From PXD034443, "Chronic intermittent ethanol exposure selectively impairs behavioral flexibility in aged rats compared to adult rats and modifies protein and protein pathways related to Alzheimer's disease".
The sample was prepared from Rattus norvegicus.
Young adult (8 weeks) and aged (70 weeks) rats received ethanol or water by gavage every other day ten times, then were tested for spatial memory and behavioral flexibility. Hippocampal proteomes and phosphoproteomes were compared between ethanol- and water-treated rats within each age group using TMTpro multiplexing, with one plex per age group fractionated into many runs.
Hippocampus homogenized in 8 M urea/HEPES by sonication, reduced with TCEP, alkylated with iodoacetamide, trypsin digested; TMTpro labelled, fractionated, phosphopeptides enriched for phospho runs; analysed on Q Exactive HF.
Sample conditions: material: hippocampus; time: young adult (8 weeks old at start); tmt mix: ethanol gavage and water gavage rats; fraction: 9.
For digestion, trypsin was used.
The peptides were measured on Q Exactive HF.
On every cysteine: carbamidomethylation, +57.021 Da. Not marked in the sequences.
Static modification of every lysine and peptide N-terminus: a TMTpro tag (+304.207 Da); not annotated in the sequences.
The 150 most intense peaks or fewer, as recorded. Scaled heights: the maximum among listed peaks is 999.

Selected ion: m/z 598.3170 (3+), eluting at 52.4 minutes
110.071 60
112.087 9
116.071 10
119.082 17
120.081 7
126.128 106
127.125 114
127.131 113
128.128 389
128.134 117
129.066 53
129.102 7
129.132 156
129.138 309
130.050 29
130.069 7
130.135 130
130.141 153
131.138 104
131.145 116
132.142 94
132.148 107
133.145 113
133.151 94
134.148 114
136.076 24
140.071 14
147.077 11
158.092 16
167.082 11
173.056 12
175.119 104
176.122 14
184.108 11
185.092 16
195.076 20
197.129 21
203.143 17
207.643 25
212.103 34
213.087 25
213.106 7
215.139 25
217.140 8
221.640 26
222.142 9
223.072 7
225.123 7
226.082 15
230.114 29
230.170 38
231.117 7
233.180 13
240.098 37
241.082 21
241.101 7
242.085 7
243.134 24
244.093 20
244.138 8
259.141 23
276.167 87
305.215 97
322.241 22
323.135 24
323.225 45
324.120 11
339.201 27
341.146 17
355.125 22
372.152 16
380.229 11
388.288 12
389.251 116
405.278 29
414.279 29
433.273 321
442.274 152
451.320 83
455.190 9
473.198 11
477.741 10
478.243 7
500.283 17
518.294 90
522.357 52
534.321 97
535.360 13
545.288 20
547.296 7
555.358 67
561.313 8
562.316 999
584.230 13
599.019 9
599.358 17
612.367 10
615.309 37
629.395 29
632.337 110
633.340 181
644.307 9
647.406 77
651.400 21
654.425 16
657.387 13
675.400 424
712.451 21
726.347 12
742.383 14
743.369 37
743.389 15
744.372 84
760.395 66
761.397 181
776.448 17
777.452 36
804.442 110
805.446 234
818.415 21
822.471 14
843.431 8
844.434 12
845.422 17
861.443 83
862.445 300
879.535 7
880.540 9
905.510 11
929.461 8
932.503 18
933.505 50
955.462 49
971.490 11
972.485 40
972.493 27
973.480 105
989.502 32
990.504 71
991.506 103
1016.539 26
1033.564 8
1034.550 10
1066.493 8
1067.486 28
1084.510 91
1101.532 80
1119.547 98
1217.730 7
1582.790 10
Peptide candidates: {"QELEQTQNELTR": 0.99}
PTMs: only the fixed ones
Chemical formula: C68[13C]7H126N20[15N]2O28
Precursor error: +0.2 ppm
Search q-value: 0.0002
Protein: Kinesin-like protein (Kif3b, A0ABK0LAF7)
Protein positions: 567-578
Measured neutral mass: 1791.929 Da
Order not shown by the fragments: none
Matched peaks:
mz,ion
175.119,y1+
276.167,y2+
389.251,y3+
518.294,y4+
632.337,y5+
760.395,y6+
861.443,y7+
989.502,y8+
433.273,b1+
562.316,b2+
675.400,b3+
804.442,b4+
932.503,b5+
158.092,y1-NH3+
259.141,y2-NH3+
500.283,y4-H2O+
615.309,y5-NH3+
742.383,y6-H2O+
743.369,y6-NH3+
843.431,y7-H2O+
971.490,y8-H2O+
545.288,b2-NH3+
657.387,b3-H2O+
405.278,a1+
534.321,a2+
647.406,a3+
776.448,a4+
197.129,internal LT-H2O
212.103,internal QT-H2O
215.139,internal LT
225.123,internal EL-H2O
226.082,internal NE-H2O
230.114,internal QT
243.134,internal EL
244.093,internal NE
372.152,internal QNE
473.198,internal TQNE
112.087,imm(R-NH3)
305.215,cleaved tag
126.128,reporter ion
127.125,reporter ion
127.131,reporter ion
128.128,reporter ion
128.134,reporter ion
129.132,reporter ion
129.138,reporter ion
130.135,reporter ion
130.141,reporter ion
131.138,reporter ion
131.145,reporter ion
132.142,reporter ion
132.148,reporter ion
133.145,reporter ion
133.151,reporter ion
134.148,reporter ion
176.122,y1+ iso1
213.106,internal QT-H2O iso1
231.117,internal QT iso1
244.138,internal EL iso1